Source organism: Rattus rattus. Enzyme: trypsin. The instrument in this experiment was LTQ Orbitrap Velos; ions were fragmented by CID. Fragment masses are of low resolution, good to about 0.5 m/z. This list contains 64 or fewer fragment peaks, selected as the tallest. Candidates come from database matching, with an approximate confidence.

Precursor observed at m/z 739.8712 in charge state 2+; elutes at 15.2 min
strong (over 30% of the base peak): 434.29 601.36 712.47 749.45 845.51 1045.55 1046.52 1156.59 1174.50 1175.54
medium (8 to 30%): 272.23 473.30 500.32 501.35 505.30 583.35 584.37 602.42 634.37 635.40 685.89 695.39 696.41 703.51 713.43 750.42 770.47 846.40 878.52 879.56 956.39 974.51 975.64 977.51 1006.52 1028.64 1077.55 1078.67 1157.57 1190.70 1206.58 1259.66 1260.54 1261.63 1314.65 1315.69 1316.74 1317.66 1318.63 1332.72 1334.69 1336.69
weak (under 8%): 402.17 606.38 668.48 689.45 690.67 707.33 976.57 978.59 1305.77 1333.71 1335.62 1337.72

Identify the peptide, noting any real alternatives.
(itraq8)-EAEDEQAINR (prob. 99%)

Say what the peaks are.
272.23 = y2-17, 402.17 = y3, 434.29 = b1, 473.30 = y4, 505.30 = b2, 583.35 = y5-18, 584.37 = y5-17, 601.36 = y5, 602.42 = y5 isotope, 606.38 = a3, 634.37 = b3, 635.40 = b3 isotope, 749.45 = b4, 750.42 = b4 isotope, 845.51 = y7, 846.40 = y7 isotope, 878.52 = b5, 879.56 = b5 isotope, 974.51 = y8, 975.64 = y8 isotope, 1006.52 = b6, 1045.55 = y9, 1046.52 = y9 isotope, 1077.55 = b7, 1078.67 = b7 isotope, 1190.70 = b8

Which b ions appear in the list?
b1, b2, b3, b4, b5, b6, b7 and b8.

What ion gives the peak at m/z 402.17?
The peak at m/z 402.17 comes from y3, that is, the last 3 residues (INR), charge 1+.

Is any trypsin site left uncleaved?
Missed cleavages: none.